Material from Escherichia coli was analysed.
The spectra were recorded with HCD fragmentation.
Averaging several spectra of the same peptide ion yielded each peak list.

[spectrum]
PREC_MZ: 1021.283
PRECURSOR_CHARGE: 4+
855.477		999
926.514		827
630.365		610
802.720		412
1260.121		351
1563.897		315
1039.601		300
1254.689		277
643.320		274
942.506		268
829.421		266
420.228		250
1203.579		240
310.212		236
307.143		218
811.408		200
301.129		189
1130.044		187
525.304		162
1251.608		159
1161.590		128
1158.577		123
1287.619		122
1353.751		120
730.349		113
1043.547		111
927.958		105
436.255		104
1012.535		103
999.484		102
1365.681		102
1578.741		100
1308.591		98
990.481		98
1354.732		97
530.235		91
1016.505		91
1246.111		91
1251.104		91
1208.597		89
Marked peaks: 301.129: b(2); 307.143: y(2); 310.212: PIV internal; 420.228: y(3); 436.255: PQPI internal; 525.304: PIVSQ internal; 530.235: b(5); 630.365: y(5); 643.320: b(6); 730.349: b(7); 802.720: b(21)^3+; 811.408: b(8)-H2O; 829.421: b(8); 855.477: y(7); 926.514: y(8); 942.506: b(9); 990.481: b(18)-H2O^2+; 999.484: b(18)^2+; 1039.601: y(9); 1043.547: b(10); 1130.044: b(20)^2+; 1158.577: b(11); 1203.579: b(21)^2+; 1251.104: b(22)-H2O^2+; 1251.608: b(22)-NH3^2+; 1254.689: y(11); 1260.121: b(22)^2+; 1287.619: b(12); 1353.751: y(12); 1354.732: y(12) 13C; 1563.897: y(14)
ID: HYASAISVLTDEKYFQGSFNFLPIVSQIAPQPILC[Carbamidomethyl]K 0.99
Modified residues: carbamidomethylation on C35; Formula: C190H289N45O53S; Calculated monoisotopic mass: 4081.1023 Da; Share of listed intensity explained: 90%; Backbone bonds with an ion: 21 of 35; From protein: Tryptophan biosynthesis protein TrpCF (trpC, P00909); Location: 80-115; Stretches of unproven order: H1-Y2, A3-A5, K13-S18, F19-N20, P23-I24, S26-Q27, P30-Q31, P32-I33, C35-K36